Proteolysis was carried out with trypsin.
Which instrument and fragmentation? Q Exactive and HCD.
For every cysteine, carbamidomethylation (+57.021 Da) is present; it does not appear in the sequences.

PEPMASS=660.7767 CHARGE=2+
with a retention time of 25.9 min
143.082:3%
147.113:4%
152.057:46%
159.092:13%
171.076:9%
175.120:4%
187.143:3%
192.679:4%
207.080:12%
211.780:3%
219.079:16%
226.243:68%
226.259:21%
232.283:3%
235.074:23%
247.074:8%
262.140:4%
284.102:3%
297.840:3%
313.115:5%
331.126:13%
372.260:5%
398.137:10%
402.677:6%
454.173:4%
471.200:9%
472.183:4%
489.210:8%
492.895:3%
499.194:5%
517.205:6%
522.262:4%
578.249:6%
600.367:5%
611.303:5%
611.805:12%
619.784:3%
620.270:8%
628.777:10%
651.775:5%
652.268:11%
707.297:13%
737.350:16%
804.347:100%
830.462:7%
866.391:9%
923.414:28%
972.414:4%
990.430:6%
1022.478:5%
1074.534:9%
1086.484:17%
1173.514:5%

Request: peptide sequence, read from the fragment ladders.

Precursor record: m/z 660.7767 | charge 2+ | neutral mass 1319.539 Da.

We read the y series from the C-terminus, starting from water plus a proton (19.018):
y1 147.113: +128.095 = K
y2 262.140: +115.027 = D
y4 522.262: +260.122 = a gap that could be L/I + M(+15.99), or P + Y
y6 737.350: +215.088 = a gap that could be N + T, or Q + S
y7 866.391: +129.041 = E
y8 923.414: +57.023 = G
y9 1086.484: +163.070 = Y
y10 1173.514: +87.030 = S
What is left from the last y ion to MH+: 147.03 = M(+15.99)

From a start of one proton (1.007), the b ions read from the N-terminal end:
b2 235.074: +234.067 = a gap that could be M(+15.99) + S
b3 398.137: +163.063 = Y

Together the steps give M(ox)SYGE<215.088><260.122>DK, with each open stretch written as its mass.

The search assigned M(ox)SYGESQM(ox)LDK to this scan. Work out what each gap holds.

215.088: SQ, 215.091 by calculation
260.122: M(ox)L, 260.119 by calculation
The peptide's calculated mass is 1319.537 Da.

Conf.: near certain
Labelled peaks:
| m/z | ion |
|---|---|
| 147.113 | y(1) +K |
| 262.140 | y(2) +D |
| 522.262 | y(4) +M(ox)L |
| 737.350 | y(6) +SQ |
| 866.391 | y(7) +E |
| 923.414 | y(8) +G |
| 1086.484 | y(9) +Y |
| 1173.514 | y(10) +S |
| 235.074 | b(2) +M(ox)S |
| 398.137 | b(3) +Y |
| 1022.478 | y(9)-CH4SO |
| 578.249 | y(10)-H2O++ |
| 171.076 | b(2)-CH4SO |
| 207.080 | a(2) |
| 628.777 | precursor-CH4SO++ |
| 651.775 | precursor-H2O++ |
| 652.268 | precursor-NH3++ |
Probably mixed in: ESNWPSSDENR, charge 2, m/z 660.78; its peaks: y(1) 175.120, b(3) 331.126, b(4) 517.205, y(6) 707.297, y(7) 804.347, y(8) 990.430